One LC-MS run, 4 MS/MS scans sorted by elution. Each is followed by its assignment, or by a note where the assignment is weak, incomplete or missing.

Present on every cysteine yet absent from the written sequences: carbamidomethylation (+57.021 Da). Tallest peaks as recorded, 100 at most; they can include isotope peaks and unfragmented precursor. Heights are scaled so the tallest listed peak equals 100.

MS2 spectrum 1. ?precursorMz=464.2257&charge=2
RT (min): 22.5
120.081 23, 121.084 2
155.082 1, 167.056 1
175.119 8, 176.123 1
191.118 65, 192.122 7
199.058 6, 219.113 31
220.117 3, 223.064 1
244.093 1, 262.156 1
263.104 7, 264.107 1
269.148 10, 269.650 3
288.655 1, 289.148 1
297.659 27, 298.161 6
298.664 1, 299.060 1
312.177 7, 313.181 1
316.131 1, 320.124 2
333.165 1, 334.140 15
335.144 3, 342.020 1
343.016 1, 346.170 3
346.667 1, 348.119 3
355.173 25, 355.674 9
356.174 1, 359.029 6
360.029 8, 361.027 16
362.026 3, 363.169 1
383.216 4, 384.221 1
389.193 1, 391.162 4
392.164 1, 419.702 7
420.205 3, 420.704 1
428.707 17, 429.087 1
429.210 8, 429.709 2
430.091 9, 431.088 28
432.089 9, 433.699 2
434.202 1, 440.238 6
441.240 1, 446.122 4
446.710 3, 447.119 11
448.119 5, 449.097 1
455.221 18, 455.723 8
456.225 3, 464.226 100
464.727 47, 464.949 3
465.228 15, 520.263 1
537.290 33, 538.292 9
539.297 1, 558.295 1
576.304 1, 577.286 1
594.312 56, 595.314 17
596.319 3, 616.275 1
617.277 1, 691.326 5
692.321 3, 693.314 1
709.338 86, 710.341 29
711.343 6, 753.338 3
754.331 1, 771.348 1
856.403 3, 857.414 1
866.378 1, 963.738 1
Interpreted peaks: 175.119 [y1], 312.177 [y2], 383.216 [y3], 440.238 [y4], 537.290 [y5], 269.148 [y5++], 594.312 [y6], 297.659 [y6++], 709.338 [y7], 355.173 [y7++], 856.403 [y8], 428.707 [y8++], 219.113 [b2], 334.140 [b3], 391.162 [b4], 616.275 [b7], 753.338 [b8], 520.263 [y5-NH3], 577.286 [y6-NH3], 289.148 [y6-NH3++], 691.326 [y7-H2O], 346.170 [y7-H2O++], 419.702 [y8-H2O++], 316.131 [b3-H2O], 191.118 [a2], 363.169 [a4], 455.221 [precursor-H2O++], 464.226 [precursor++], 155.082 [GP internal], 263.104 [FD internal], 320.124 [FDG internal], 120.081 [Imm-F], 121.084 [Imm-F isotope], 176.123 [y1 isotope], 192.122 [a2 isotope], 220.117 [b2 isotope], 264.107 [FD internal isotope], 269.650 [y5++ isotope], 298.161 [y6++ isotope], 298.664 [y6++ 2nd isotope], 313.181 [y2 isotope], 335.144 [b3 isotope], 355.674 [y7++ isotope], 356.174 [y7++ 2nd isotope], 384.221 [y3 isotope], 392.164 [b4 isotope], 420.205 [y8-H2O++ isotope], 420.704 [y8-H2O++ 2nd isotope], 429.210 [y8++ isotope], 429.709 [y8++ 2nd isotope], 441.240 [y4 isotope], 455.723 [precursor-H2O++ isotope], 456.225 [precursor-H2O++ 2nd isotope], 464.727 [precursor++ isotope], 465.228 [precursor++ 2nd isotope], 538.292 [y5 isotope], 539.297 [y5 2nd isotope], 595.314 [y6 isotope], 596.319 [y6 2nd isotope], 617.277 [b7 isotope], 710.341 [y7 isotope], 711.343 [y7 2nd isotope], 857.414 [y8 isotope]
Interpretation: AFDGPGAHR (confidence 0.99)
Explained intensity: 85%
Protein: Gastrin/cholecystokinin type B receptor (CCKBR, P32239)

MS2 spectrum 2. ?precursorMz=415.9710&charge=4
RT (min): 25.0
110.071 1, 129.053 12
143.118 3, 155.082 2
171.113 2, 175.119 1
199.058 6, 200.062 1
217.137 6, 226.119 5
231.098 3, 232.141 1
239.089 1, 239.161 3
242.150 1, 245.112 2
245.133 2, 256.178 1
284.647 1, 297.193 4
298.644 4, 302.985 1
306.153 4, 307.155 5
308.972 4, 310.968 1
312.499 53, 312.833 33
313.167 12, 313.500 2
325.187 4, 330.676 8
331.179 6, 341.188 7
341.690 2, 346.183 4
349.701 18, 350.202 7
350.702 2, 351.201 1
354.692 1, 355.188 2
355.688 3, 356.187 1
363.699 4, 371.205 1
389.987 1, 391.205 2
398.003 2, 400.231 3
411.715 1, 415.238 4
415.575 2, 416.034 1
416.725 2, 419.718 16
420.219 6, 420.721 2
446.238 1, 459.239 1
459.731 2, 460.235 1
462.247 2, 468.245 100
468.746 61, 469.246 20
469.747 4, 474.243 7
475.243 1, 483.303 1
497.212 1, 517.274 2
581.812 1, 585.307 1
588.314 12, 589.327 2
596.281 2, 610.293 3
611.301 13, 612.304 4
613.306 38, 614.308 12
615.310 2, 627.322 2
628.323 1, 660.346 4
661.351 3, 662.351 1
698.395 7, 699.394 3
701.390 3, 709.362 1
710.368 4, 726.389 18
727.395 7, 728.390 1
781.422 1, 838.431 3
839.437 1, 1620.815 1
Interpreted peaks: 175.119 [y1], 232.141 [y2], 346.183 [y3], 474.243 [y4], 611.301 [y5], 306.153 [y5++], 710.368 [y6], 355.688 [y6++], 391.205 [y7++], 838.431 [y8], 419.718 [y8++], 468.245 [y9++], 312.499 [y9+++], 581.812 [y12++], 256.178 [b2], 371.205 [b3], 613.306 [b6], 307.155 [b6++], 726.389 [b7], 363.699 [b7++], 459.731 [y9-NH3++], 596.281 [b6-NH3], 298.644 [b6-NH3++], 709.362 [b7-NH3], 354.692 [b7-H2O++], 355.188 [b7-NH3++], 517.274 [b11-NH3++], 585.307 [b12-H2O++], 698.395 [a7], 411.715 [precursor-NH3++++], 143.118 [GL-CO internal], 155.082 [PG internal], 171.113 [GL internal], 226.119 [PGA internal], 325.187 [GGLP internal], 462.247 [PGAVH internal], 110.071 [Imm-H], 312.833 [y9+++ isotope], 313.167 [y9+++ 2nd isotope], 313.500 [y9+++ 3rd isotope], 356.187 [y6++ isotope], 420.219 [y8++ isotope], 420.721 [y8++ 2nd isotope], 460.235 [y9-NH3++ isotope], 468.746 [y9++ isotope], 469.246 [y9++ 2nd isotope], 469.747 [y9++ 3rd isotope], 475.243 [y4 isotope], 612.304 [y5 isotope], 614.308 [b6 isotope], 615.310 [b6 2nd isotope], 699.394 [a7 isotope], 727.395 [b7 isotope], 839.437 [y8 isotope]
Interpretation: VRN(deam)QGGLPGAVHQNGR (confidence 0.60); alternatively VRNQ(deam)GGLPGAVHQNGR (confidence 0.35)
Localization is not certain.
Protein: Gastrin/cholecystokinin type B receptor (CCKBR, P32239)

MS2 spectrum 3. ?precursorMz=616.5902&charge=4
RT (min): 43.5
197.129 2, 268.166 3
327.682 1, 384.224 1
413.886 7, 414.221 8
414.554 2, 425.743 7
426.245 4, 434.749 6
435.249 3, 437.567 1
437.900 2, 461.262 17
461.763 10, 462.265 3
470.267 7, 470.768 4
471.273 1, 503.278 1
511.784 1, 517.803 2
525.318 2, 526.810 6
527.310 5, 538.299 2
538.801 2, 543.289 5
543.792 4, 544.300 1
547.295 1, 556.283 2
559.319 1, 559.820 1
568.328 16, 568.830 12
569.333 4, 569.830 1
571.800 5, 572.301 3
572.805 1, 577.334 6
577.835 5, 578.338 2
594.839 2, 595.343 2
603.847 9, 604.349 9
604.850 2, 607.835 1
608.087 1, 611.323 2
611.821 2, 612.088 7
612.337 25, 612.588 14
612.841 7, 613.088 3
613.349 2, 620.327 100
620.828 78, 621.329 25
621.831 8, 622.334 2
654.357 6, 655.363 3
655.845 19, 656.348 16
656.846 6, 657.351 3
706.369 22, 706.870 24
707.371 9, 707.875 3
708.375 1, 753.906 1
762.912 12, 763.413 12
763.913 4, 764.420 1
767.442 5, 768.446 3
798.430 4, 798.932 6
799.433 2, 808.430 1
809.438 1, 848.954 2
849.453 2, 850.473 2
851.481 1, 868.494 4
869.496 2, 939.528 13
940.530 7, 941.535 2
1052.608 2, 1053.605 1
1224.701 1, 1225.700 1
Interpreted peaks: 543.289 [y11++], 571.800 [y12++], 620.327 [y13++], 413.886 [y13+++], 655.845 [y14++], 437.567 [y14+++], 706.369 [y15++], 762.912 [y16++], 798.430 [y17++], 848.954 [y18++], 525.318 [b5], 654.357 [b6], 327.682 [b6++], 767.442 [b7], 384.224 [b7++], 868.494 [b8], 434.749 [b8++], 939.528 [b9], 470.267 [b9++], 1052.608 [b10], 526.810 [b10++], 577.334 [b11++], 1224.701 [b12], 414.221 [y8-NH3++], 611.323 [y13-H2O++], 753.906 [y16-H2O++], 850.473 [b8-H2O], 425.743 [b8-H2O++], 461.262 [b9-H2O++], 517.803 [b10-H2O++], 568.328 [b11-H2O++], 603.847 [b12-H2O++], 612.088 [precursor-H2O++++], 612.337 [precursor-NH3++++], 426.245 [b8-H2O++ isotope], 435.249 [b8++ isotope], 437.900 [y14+++ isotope], 461.763 [b9-H2O++ isotope], 462.265 [b9-H2O++ 2nd isotope], 470.768 [b9++ isotope], 471.273 [b9++ 2nd isotope], 527.310 [b10++ isotope], 543.792 [y11++ isotope], 568.830 [b11-H2O++ isotope], 569.333 [b11-H2O++ 2nd isotope], 569.830 [b11-H2O++ 3rd isotope], 572.301 [y12++ isotope], 572.805 [y12++ 2nd isotope], 577.835 [b11++ isotope], 578.338 [b11++ 2nd isotope], 604.349 [b12-H2O++ isotope], 604.850 [b12-H2O++ 2nd isotope], 611.821 [y13-H2O++ isotope], 612.588 [precursor-NH3++++ isotope], 612.841 [precursor-NH3++++ 2nd isotope], 613.088 [precursor-NH3++++ 3rd isotope], 620.828 [y13++ isotope], 621.329 [y13++ 2nd isotope], 621.831 [y13++ 3rd isotope], 655.363 [b6 isotope], 656.348 [y14++ isotope], 656.846 [y14++ 2nd isotope], 657.351 [y14++ 3rd isotope], 706.870 [y15++ isotope], 707.371 [y15++ 2nd isotope], 707.875 [y15++ 3rd isotope], 763.413 [y16++ isotope], 763.913 [y16++ 2nd isotope], 764.420 [y16++ 3rd isotope], 768.446 [b7 isotope], 798.932 [y17++ isotope], 799.433 [y17++ 2nd isotope], 849.453 [y18++ isotope], 851.481 [b8-H2O isotope], 869.496 [b8 isotope], 940.530 [b9 isotope], 941.535 [b9 2nd isotope], 1053.605 [b10 isotope], 1225.700 [b12 isotope]
Interpretation: SRPALELTALTAPGPGSGSRPTQAK (confidence 0.90)
Explained intensity: 95%
Protein: Gastrin/cholecystokinin type B receptor (CCKBR, P32239)

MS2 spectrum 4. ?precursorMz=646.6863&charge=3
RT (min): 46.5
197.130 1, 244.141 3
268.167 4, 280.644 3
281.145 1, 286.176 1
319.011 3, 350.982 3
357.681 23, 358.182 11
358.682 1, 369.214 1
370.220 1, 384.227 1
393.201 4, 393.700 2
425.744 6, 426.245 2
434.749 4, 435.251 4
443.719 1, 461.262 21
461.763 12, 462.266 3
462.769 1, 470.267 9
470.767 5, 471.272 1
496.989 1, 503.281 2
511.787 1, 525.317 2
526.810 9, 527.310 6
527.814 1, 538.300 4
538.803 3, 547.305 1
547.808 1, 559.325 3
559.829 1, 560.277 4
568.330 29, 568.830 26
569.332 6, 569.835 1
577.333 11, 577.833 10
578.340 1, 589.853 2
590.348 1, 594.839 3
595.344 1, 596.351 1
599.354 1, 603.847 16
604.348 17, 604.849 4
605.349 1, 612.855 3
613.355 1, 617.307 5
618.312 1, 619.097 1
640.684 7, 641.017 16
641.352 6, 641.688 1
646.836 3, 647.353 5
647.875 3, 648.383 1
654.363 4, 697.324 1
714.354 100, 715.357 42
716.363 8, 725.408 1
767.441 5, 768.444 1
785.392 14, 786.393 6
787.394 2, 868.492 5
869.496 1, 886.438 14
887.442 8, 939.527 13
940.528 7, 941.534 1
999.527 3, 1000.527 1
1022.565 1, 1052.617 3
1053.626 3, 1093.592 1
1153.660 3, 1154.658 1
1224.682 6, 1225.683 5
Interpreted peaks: 560.277 [y6], 280.644 [y6++], 617.307 [y7], 714.354 [y8], 357.681 [y8++], 785.392 [y9], 393.201 [y9++], 886.438 [y10], 443.719 [y10++], 999.527 [y11], 244.141 [b2], 525.317 [b5], 654.363 [b6], 767.441 [b7], 384.227 [b7++], 868.492 [b8], 434.749 [b8++], 939.527 [b9], 470.267 [b9++], 1052.617 [b10], 526.810 [b10++], 1153.660 [b11], 577.333 [b11++], 612.855 [b12++], 697.324 [y8-NH3], 425.744 [b8-H2O++], 461.262 [b9-H2O++], 568.330 [b11-H2O++], 603.847 [b12-H2O++], 640.684 [precursor-H2O+++], 641.017 [precursor-NH3+++], 268.167 [LTA-H2O internal], 286.176 [LTA internal], 281.145 [y6++ isotope], 358.182 [y8++ isotope], 358.682 [y8++ 2nd isotope], 393.700 [y9++ isotope], 426.245 [b8-H2O++ isotope], 435.251 [b8++ isotope], 461.763 [b9-H2O++ isotope], 462.266 [b9-H2O++ 2nd isotope], 462.769 [b9-H2O++ 3rd isotope], 470.767 [b9++ isotope], 471.272 [b9++ 2nd isotope], 527.310 [b10++ isotope], 527.814 [b10++ 2nd isotope], 568.830 [b11-H2O++ isotope], 569.332 [b11-H2O++ 2nd isotope], 569.835 [b11-H2O++ 3rd isotope], 577.833 [b11++ isotope], 578.340 [b11++ 2nd isotope], 604.348 [b12-H2O++ isotope], 604.849 [b12-H2O++ 2nd isotope], 605.349 [b12-H2O++ 3rd isotope], 613.355 [b12++ isotope], 618.312 [y7 isotope], 641.352 [precursor-NH3+++ isotope], 641.688 [precursor-NH3+++ 2nd isotope], 715.357 [y8 isotope], 716.363 [y8 2nd isotope], 768.444 [b7 isotope], 786.393 [y9 isotope], 787.394 [y9 2nd isotope], 869.496 [b8 isotope], 887.442 [y10 isotope], 940.528 [b9 isotope], 941.534 [b9 2nd isotope], 1000.527 [y11 isotope], 1053.626 [b10 isotope], 1154.658 [b11 isotope]
Interpretation: SRPALELTALTAPGPGSGSR (confidence 0.99)
Explained intensity: 90%
Protein: Gastrin/cholecystokinin type B receptor (CCKBR, P32239)

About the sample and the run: In terms of species, the sample is from Homo sapiens. Proteins were proteolysed with trypsin. Tandem mass spectra were obtained by HCD.